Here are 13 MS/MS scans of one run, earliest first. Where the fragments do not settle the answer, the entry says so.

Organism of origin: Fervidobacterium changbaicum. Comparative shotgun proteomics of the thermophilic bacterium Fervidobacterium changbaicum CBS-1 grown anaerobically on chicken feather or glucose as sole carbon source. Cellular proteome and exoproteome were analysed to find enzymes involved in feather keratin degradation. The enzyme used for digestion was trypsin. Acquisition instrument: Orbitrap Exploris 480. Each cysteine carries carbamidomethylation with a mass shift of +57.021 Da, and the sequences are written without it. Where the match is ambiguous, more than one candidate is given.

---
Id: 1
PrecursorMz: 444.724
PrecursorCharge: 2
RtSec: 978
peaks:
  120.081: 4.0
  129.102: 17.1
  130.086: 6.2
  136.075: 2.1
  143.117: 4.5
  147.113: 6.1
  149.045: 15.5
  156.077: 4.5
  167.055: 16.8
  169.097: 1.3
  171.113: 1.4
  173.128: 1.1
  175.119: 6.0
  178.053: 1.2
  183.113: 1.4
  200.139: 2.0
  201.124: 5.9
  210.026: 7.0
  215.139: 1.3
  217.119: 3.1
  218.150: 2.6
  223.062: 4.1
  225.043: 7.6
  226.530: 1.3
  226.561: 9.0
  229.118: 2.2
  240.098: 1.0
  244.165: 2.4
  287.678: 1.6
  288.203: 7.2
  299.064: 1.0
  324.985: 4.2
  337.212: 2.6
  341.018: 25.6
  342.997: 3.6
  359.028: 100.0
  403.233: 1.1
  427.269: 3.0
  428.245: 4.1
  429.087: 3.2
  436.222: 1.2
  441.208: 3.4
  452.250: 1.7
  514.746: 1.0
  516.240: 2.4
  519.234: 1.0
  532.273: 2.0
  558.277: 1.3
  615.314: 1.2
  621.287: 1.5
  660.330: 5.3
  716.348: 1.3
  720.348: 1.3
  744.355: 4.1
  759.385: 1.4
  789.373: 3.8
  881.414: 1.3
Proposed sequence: VEQEDIR
How sure: 90%
Explained peaks: 175.119: y1, 201.124: a2, 229.118: b2, 288.203: y2, 403.233: y3, 532.273: y4, 660.330: y5, 789.373: y6

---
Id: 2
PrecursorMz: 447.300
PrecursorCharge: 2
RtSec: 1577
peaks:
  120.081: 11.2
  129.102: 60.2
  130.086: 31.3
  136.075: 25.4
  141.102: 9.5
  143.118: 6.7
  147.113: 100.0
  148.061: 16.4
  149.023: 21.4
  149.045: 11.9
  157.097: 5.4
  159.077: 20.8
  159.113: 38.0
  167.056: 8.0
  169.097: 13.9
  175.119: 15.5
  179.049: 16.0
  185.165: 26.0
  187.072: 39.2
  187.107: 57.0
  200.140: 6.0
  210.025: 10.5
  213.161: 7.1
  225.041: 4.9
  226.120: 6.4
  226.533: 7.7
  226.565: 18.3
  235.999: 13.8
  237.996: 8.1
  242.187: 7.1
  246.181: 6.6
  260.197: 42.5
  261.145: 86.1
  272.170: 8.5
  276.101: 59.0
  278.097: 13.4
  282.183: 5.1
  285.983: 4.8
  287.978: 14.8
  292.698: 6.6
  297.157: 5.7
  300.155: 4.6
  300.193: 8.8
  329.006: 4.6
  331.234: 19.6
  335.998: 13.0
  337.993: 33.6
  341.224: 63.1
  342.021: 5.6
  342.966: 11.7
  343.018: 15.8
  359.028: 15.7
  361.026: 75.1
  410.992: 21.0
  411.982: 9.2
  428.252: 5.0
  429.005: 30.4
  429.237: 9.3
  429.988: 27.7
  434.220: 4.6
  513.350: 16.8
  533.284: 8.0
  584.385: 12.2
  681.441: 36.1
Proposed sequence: LVPALKPR
How sure: 60%
Not ruled out: anything else - 40%
Explained peaks: 175.119: y1, 185.165: a2, 213.161: b2, 272.170: y2, 292.698: y5²⁺, 341.224: y6²⁺, 513.350: y4, 584.385: y5, 681.441: y6

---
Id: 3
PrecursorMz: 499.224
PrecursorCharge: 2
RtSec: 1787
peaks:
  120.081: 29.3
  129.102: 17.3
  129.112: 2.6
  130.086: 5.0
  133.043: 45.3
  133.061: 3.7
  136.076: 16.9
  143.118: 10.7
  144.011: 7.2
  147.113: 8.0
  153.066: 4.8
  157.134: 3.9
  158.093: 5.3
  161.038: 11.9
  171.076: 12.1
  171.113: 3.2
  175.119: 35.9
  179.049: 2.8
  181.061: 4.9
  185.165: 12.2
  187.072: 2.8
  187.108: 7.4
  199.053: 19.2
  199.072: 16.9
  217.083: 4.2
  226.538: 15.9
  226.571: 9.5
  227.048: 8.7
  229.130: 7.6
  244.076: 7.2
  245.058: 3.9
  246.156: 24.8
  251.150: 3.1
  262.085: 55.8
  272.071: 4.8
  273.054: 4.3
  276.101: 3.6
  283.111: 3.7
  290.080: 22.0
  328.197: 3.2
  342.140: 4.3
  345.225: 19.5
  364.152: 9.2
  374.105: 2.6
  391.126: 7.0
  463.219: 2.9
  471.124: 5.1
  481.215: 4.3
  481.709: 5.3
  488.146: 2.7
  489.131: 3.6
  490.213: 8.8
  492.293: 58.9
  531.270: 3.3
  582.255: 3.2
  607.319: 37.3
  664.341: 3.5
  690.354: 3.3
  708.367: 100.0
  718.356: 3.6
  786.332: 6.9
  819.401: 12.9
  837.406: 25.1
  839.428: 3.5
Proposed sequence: CETDFVAR
How sure: 99%
Explained peaks: 120.081: imm(F), 129.112: imm(R), 133.043: a1, 143.118: VA-CO internal, 158.093: y1-NH3, 171.113: VA internal, 175.119: y1, 199.072: TD-H2O internal, 217.083: TD internal, 229.130: y2-NH3, 246.156: y2, 262.085: a2, 272.071: b2-H2O, 290.080: b2, 328.197: y3-NH3, 345.225: y3, 364.152: TDF internal, 391.126: b3, 463.219: TDFV internal, 488.146: b4-H2O, 490.213: precursor-H2O²⁺, 492.293: y4, 607.319: y5, 690.354: y6-H2O, 708.367: y6, 819.401: y7-H2O, 837.406: y7

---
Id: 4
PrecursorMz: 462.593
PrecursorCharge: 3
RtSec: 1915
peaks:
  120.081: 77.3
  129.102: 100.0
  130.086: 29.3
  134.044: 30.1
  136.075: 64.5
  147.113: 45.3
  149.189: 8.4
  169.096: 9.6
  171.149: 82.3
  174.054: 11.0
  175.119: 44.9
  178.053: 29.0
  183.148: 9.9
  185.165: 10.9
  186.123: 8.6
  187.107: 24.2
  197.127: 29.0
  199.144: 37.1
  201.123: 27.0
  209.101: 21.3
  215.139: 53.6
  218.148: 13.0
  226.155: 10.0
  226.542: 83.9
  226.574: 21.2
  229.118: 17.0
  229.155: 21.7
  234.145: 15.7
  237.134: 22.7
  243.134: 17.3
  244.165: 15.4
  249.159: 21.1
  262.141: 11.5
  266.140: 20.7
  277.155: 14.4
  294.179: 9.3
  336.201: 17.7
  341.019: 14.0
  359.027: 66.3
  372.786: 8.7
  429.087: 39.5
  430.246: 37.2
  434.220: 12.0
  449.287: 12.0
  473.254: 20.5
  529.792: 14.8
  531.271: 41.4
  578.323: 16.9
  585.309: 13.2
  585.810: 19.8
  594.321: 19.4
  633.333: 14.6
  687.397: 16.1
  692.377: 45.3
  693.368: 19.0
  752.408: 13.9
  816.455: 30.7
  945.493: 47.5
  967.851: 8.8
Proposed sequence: VVEIEESRPLSK
How sure: 99%
Explained peaks: 129.102: y1-H2O, 130.086: y1-NH3, 147.113: y1, 171.149: a2, 199.144: b2, 234.145: y2, 473.254: y8²⁺, 529.792: y9²⁺, 585.309: y10-H2O²⁺, 585.810: y10-NH3²⁺, 594.321: y10²⁺, 816.455: y7, 945.493: y8

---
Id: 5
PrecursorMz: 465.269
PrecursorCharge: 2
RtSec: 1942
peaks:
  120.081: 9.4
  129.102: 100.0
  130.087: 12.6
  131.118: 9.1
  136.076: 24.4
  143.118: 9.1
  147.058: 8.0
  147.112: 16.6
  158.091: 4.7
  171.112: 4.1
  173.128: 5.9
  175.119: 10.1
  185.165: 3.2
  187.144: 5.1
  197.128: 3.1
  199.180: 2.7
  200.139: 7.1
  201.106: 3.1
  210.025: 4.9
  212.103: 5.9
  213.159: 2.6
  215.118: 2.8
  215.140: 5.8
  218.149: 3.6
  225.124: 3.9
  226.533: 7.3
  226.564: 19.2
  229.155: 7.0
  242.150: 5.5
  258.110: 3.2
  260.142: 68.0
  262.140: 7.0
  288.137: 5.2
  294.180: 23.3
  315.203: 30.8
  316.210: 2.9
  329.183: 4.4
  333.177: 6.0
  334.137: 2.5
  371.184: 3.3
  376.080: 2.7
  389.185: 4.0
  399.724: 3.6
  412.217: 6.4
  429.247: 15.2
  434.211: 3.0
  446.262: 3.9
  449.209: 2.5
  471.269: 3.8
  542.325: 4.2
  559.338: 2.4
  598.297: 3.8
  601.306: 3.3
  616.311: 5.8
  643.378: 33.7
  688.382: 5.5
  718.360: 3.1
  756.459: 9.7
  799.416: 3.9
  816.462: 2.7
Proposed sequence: IQEIIAKD
How sure: 90%
Explained peaks: 215.118: y4-NH3²⁺, 225.124: b2-NH3, 242.150: b2, 262.140: y2, 333.177: y3, 399.724: y7-H2O²⁺, 446.262: y4, 542.325: y5-NH3, 559.338: y5, 688.382: y6, 799.416: y7-NH3

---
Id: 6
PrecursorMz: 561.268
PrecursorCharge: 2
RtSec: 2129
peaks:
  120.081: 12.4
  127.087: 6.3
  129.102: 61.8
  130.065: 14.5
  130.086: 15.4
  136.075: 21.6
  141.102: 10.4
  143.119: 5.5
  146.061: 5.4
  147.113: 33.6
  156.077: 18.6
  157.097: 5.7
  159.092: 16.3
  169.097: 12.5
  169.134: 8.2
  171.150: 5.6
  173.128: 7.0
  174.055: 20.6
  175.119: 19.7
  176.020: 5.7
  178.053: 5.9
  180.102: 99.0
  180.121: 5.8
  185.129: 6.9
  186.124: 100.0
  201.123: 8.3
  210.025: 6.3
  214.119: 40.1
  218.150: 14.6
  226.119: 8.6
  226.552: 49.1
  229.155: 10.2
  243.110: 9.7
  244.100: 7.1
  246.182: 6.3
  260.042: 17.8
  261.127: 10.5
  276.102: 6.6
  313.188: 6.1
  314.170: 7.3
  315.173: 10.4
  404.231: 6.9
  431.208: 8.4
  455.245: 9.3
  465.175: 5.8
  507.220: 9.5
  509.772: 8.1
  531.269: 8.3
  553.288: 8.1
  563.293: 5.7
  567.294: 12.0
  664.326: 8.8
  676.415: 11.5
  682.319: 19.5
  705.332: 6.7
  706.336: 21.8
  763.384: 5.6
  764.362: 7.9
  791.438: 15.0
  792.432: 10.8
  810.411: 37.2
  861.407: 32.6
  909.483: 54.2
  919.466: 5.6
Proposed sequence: IM[Oxidation]PSGITYSH
How sure: 70%
Not ruled out: anything else - 30%
Explained peaks: 136.075: imm(Y), 156.077: y1, 243.110: y2, 261.127: b2, 431.208: y8²⁺, 507.220: y4, 764.362: y7, 861.407: y8

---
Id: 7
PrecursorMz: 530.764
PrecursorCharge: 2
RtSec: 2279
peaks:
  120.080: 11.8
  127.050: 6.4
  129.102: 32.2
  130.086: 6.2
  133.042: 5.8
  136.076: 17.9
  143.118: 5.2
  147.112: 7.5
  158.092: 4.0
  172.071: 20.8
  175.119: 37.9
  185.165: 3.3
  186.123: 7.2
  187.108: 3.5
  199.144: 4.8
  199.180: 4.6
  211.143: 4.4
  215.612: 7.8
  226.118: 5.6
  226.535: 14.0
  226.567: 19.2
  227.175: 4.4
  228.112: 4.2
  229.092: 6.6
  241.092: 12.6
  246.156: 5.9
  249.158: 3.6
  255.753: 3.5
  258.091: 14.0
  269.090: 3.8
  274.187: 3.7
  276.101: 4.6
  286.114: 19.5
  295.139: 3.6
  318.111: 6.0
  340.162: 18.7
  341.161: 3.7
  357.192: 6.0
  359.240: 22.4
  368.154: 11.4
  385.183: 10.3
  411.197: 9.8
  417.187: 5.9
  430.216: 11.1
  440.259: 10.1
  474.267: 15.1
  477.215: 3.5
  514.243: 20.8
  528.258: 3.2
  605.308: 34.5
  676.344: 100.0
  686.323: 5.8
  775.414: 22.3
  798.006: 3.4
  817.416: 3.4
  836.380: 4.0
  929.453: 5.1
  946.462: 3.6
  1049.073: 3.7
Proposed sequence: GGGNVAMDIAR
How sure: 99%
Explained peaks: 158.092: y1-NH3, 172.071: b3, 175.119: y1, 229.092: GGN internal, 246.156: y2, 269.090: b4-NH3, 286.114: b4, 318.111: AMD internal, 359.240: y3, 368.154: b5-NH3, 385.183: b5, 474.267: y4, 605.308: y5, 676.344: y6, 775.414: y7, 929.453: y9-NH3

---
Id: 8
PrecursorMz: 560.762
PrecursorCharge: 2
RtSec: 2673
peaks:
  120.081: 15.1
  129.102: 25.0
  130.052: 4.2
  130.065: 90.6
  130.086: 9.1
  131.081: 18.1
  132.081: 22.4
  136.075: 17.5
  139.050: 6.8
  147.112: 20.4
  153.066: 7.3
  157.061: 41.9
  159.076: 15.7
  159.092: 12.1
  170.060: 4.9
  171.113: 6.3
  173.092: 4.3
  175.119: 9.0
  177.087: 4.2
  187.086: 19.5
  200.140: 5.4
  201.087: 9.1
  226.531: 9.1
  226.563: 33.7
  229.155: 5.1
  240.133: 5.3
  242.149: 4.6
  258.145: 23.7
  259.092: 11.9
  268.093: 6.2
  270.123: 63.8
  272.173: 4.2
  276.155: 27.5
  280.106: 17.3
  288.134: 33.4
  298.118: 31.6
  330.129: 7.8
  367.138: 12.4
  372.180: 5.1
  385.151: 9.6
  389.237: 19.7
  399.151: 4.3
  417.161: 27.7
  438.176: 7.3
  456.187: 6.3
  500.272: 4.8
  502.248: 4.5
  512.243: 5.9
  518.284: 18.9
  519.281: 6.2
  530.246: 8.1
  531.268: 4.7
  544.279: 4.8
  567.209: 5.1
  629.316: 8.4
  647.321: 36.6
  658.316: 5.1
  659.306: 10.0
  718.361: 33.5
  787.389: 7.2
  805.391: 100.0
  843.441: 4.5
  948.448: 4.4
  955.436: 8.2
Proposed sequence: EWSAEEIEK
How sure: 99%
Explained peaks: 129.102: y1-H2O, 130.086: y1-NH3, 147.112: y1, 159.092: imm(W), 258.145: y2-H2O, 276.155: y2, 288.134: a2, 298.118: b2-H2O, 330.129: AEE internal, 385.151: b3-H2O, 389.237: y3, 417.161: SAEE internal, 456.187: b4-H2O, 500.272: y4-H2O, 518.284: y4, 629.316: y5-H2O, 647.321: y5, 718.361: y6, 787.389: y7-H2O, 805.391: y7

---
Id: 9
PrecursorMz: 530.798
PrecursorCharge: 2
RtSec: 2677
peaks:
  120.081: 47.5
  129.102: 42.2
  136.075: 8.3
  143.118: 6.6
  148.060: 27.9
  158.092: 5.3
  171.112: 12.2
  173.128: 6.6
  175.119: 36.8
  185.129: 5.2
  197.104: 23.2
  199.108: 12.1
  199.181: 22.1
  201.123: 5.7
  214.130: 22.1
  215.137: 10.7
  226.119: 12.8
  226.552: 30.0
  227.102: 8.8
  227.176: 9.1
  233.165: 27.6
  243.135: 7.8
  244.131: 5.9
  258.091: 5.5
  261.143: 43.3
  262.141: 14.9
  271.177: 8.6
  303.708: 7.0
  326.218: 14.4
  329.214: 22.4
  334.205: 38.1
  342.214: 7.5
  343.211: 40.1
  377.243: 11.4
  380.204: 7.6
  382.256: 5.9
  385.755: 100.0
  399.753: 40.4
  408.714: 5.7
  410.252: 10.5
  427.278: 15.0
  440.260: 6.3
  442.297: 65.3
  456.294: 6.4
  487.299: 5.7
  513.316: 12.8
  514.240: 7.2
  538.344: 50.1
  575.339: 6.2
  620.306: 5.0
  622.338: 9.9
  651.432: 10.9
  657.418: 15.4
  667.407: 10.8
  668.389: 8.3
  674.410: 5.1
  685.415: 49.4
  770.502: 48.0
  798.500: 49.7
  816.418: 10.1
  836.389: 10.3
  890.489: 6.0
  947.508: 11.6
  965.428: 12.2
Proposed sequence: IGSEVLTVKD
How sure: 75%
Not ruled out: anything else - 25%
Explained peaks: 143.118: a2, 171.112: b2, 244.131: y2-H2O, 262.141: y2, 575.339: y5, 674.410: y6, 890.489: y8, 947.508: y9

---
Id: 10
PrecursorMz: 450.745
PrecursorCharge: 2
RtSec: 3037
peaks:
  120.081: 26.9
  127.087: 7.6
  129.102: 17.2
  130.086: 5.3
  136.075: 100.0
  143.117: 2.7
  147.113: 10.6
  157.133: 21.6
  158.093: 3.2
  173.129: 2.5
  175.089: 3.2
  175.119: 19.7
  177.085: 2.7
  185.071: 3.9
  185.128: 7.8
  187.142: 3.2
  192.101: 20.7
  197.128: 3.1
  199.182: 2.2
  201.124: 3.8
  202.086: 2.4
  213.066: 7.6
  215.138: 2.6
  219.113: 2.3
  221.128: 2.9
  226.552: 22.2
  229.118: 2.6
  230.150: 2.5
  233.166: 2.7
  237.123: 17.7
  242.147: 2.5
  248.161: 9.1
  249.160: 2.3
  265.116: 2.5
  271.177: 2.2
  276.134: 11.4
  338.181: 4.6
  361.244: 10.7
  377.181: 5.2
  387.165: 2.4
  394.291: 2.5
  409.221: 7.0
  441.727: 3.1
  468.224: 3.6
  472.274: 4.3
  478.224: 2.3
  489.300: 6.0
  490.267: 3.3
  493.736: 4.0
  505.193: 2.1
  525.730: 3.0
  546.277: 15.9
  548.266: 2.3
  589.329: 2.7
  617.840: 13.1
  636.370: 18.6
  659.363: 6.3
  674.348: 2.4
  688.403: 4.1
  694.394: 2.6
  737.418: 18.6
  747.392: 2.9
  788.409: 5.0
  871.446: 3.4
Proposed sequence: YTFQLTK
How sure: 99%
Explained peaks: 120.081: imm(F), 129.102: y1-H2O, 130.086: y1-NH3, 136.075: imm(Y), 147.113: y1, 187.142: LT-CO internal, 197.128: LT-H2O internal, 215.138: LT internal, 230.150: y2-H2O, 237.123: a2, 242.147: QL internal, 248.161: y2, 265.116: b2, 276.134: FQ internal, 361.244: y3, 377.181: TFQ internal, 472.274: y4-NH3, 489.300: y4, 490.267: TFQL internal, 636.370: y5, 737.418: y6

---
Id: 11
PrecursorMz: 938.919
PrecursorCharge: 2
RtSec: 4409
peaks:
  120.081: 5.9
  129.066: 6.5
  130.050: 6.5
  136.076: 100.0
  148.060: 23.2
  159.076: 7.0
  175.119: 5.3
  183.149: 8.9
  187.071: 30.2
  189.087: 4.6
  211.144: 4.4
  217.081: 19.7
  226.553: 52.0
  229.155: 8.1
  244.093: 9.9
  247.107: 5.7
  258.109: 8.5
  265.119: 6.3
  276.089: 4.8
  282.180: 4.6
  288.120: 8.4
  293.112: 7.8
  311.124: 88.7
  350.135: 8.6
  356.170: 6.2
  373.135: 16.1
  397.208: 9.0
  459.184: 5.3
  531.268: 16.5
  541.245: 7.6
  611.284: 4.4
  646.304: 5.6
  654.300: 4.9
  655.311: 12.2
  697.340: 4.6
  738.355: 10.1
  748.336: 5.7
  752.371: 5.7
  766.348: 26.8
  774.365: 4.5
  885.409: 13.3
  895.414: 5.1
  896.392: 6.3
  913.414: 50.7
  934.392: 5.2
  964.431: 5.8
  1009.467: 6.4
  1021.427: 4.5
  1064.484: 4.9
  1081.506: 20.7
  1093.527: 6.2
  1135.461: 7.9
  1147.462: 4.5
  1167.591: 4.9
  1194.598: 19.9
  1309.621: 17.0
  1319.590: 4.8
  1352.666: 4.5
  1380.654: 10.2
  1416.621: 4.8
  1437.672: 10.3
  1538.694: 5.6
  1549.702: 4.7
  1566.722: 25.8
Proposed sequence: TDANGVAHFPAIDAGEYE
How sure: 99%
Explained peaks: 120.081: imm(F), 129.066: AG internal, 130.050: y1-H2O, 136.076: imm(Y), 148.060: y1, 159.076: DA-CO internal, 187.071: DA internal, 189.087: a2, 217.081: b2, 244.093: DAG internal, 258.109: AGE internal, 282.180: PAI internal, 288.120: b3, 293.112: y2-H2O, 311.124: y2, 350.135: GEY internal, 356.170: AHF internal, 373.135: DAGE internal, 397.208: PAID internal, 459.184: b5, 611.284: b7-H2O, 646.304: b13-H2O²⁺, 655.311: b13²⁺, 738.355: y14²⁺, 748.336: b8-H2O, 766.348: b8, 895.414: b9-H2O, 896.392: b9-NH3, 913.414: b9, 964.431: y9, 1064.484: b11-NH3, 1081.506: b11, 1194.598: b12, 1309.621: b13, 1319.590: y12, 1352.666: a14, 1380.654: b14, 1437.672: b15, 1549.702: b16-NH3, 1566.722: b16

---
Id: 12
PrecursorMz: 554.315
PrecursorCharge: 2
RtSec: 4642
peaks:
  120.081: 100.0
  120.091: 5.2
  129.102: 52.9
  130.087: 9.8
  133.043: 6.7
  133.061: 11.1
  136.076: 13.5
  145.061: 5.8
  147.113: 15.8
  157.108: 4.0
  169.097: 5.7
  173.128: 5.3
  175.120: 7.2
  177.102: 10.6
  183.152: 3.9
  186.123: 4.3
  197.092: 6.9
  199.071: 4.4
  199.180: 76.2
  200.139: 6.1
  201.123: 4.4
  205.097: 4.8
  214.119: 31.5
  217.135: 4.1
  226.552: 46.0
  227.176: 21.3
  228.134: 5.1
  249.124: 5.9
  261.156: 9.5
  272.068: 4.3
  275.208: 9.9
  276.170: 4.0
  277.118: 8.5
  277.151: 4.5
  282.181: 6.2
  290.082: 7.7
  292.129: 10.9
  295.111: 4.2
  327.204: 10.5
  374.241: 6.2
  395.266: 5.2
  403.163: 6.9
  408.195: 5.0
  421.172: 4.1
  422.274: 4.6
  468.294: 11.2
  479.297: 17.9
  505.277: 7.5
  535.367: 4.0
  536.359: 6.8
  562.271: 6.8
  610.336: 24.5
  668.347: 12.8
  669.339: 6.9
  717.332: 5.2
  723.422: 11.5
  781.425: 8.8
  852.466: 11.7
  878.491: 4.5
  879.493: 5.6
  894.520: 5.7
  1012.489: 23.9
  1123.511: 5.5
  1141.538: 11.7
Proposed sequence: VNLIYMLNK
How sure: 99%
Explained peaks: 129.102: y1-H2O, 130.087: y1-NH3, 136.076: imm(Y), 147.113: y1, 186.123: a2, 197.092: b2-NH3, 214.119: b2, 261.156: y2, 327.204: b3, 374.241: y3, 422.274: b4-H2O, 505.277: y4, 668.347: y5, 781.425: y6, 894.520: y7

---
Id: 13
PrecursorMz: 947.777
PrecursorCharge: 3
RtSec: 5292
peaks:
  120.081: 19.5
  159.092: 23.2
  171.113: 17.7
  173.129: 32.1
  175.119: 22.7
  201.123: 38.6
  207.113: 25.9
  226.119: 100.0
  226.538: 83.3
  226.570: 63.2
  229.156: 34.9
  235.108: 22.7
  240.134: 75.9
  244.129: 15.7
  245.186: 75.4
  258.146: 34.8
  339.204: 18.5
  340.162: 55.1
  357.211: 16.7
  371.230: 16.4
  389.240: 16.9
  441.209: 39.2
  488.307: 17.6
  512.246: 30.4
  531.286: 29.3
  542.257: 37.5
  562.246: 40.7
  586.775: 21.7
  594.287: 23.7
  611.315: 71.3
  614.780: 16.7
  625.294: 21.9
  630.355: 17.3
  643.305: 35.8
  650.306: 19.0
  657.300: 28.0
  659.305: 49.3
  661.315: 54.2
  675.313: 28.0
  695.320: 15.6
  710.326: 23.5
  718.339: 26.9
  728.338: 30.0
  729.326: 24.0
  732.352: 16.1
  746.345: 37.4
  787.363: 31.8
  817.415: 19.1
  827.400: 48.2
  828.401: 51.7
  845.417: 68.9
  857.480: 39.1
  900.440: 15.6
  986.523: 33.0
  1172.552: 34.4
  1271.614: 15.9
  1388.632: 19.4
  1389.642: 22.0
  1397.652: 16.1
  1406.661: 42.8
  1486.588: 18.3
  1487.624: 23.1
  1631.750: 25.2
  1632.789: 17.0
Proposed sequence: DVAWGIEEHCSSDPGTIEGAVVGIADR selected as M+1
How sure: 60%
Not ruled out: anything else - 40%
Explained peaks: 159.092: imm(W), 175.119: y1, 258.146: a3, 531.286: y5, 630.355: y6, 857.480: y9, 986.523: y10, 1486.588: b13